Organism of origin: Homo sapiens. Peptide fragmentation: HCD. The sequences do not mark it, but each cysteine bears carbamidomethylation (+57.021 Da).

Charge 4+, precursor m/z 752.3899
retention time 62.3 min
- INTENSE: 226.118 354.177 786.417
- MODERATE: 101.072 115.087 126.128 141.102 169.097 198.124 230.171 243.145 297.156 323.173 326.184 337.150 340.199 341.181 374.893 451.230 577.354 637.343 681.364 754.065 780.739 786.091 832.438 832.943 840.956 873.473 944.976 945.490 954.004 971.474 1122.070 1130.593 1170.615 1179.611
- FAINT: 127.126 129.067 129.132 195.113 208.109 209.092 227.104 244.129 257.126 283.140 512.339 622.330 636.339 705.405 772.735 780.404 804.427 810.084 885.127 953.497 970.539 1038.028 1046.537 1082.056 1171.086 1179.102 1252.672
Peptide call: PQQPQAPPAGQPQ[+0.9840]GPPRPPQGGRPSRPPQ [high, 90%]; PQQPQAPPAGQ[+0.9840]PQGPPRPPQGGRPSRPPQ [very low, 5%]
The doubt is over which residue is modified.
Mods: deamidation on Q13 | Elemental formula: C130H204N44O39 | Calculated monoisotopic mass: 3005.5332 Da | Backbone bonds with an ion: 14 of 28 | Measured neutral mass: 3005.530 Da | Residues the ladder does not order: P1-Q2, G10-Q11, P12-Q13, G14-R17, P18-R23, P24-R26, P28-Q29
Interpreted peaks for the leading candidate:
  101.072 imm(Q)
  129.067 y1-H2O
  141.102 internal AP-CO
  169.097 internal AP
  195.113 internal PP
  198.124 a2
  208.109 b2-H2O
  209.092 b2-NH3
  226.118 b2
  227.104 y2-NH3
  244.129 y2
  257.126 internal QQ
  283.140 internal GQP
  297.156 internal PQA
  323.173 y3-H2O
  326.184 a3
  337.150 b3-NH3
  341.181 y3
  354.177 b3
  451.230 b4
  636.339 y18+++
  637.343 y12++
  681.364 y6
  754.065 y22+++
  786.417 y23+++
  810.084 y24+++
  832.438 y16-NH3++
  832.943 y16-NH3++ isotope
  840.956 y16++
  885.127 y26+++
  945.490 y18-NH3++
  954.004 y18++
  1038.028 y20-NH3++
  1046.537 y20++
  1082.056 y21++
  1122.070 y22-NH3++
  1130.593 y22++
  1170.615 y23-NH3++
  1179.102 y23++
  1179.611 y23++ isotope